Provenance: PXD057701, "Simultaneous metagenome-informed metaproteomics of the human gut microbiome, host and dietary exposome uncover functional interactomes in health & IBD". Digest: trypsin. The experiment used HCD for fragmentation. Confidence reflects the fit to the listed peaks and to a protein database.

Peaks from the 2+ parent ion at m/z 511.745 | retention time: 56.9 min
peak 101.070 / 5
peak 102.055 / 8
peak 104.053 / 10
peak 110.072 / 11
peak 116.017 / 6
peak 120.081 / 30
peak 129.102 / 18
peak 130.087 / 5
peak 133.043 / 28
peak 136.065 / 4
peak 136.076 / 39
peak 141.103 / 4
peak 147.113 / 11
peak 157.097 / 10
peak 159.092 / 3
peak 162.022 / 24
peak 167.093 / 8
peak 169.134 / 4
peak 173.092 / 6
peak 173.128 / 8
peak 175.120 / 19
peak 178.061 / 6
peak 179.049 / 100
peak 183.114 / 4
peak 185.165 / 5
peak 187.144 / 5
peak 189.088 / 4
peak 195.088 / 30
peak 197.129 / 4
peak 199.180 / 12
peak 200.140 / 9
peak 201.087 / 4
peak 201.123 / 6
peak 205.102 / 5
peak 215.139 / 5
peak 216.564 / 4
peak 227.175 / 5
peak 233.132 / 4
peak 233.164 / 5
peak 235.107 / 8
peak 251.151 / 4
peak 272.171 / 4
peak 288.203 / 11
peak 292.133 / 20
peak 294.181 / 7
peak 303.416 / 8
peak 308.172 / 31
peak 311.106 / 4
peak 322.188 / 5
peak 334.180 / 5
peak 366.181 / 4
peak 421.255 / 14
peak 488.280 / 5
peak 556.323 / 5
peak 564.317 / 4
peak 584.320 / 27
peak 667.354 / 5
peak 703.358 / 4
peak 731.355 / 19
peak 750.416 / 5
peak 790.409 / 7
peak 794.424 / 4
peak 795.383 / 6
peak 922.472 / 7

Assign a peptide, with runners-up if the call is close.
GHLLYM(ox)LC(cam)
Estimated probability: 99%

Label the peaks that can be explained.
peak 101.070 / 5 none
peak 102.055 / 8 none
peak 104.053 / 10 Imm-M
peak 110.072 / 11 Imm-H
peak 116.017 / 6 none
peak 120.081 / 30 none
peak 129.102 / 18 none
peak 130.087 / 5 none
peak 133.043 / 28 Imm-C(cam)
peak 136.065 / 4 none
peak 136.076 / 39 Imm-Y
peak 141.103 / 4 none
peak 147.113 / 11 none
peak 157.097 / 10 none
peak 159.092 / 3 none
peak 162.022 / 24 none
peak 167.093 / 8 a2
peak 169.134 / 4 none
peak 173.092 / 6 none
peak 173.128 / 8 none
peak 175.120 / 19 none
peak 178.061 / 6 none
peak 179.049 / 100 y1
peak 183.114 / 4 none
peak 185.165 / 5 none
peak 187.144 / 5 none
peak 189.088 / 4 none
peak 195.088 / 30 b2
peak 197.129 / 4 none
peak 199.180 / 12 internal LL-CO
peak 200.140 / 9 none
peak 201.087 / 4 none
peak 201.123 / 6 none
peak 205.102 / 5 none
peak 215.139 / 5 none
peak 216.564 / 4 none
peak 227.175 / 5 internal LL
peak 233.132 / 4 none
peak 233.164 / 5 none
peak 235.107 / 8 none
peak 251.151 / 4 internal HL
peak 272.171 / 4 none
peak 288.203 / 11 none
peak 292.133 / 20 y2
peak 294.181 / 7 none
peak 303.416 / 8 none
peak 308.172 / 31 b3
peak 311.106 / 4 internal YM(ox)
peak 322.188 / 5 none
peak 334.180 / 5 none
peak 366.181 / 4 b6^2
peak 421.255 / 14 b4
peak 488.280 / 5 none
peak 556.323 / 5 a5
peak 564.317 / 4 none
peak 584.320 / 27 b5
peak 667.354 / 5 b6-CH4SO
peak 703.358 / 4 a6
peak 731.355 / 19 b6
peak 750.416 / 5 none
peak 790.409 / 7 none
peak 794.424 / 4 none
peak 795.383 / 6 none
peak 922.472 / 7 none

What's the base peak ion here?
The ion y1 accounts for m/z 179.049: the last residue (C), charge 1+.

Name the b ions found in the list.
b2, b3, b4, b5 and b6.

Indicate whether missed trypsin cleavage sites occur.
Count: 0.

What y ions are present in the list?
y1 and y2.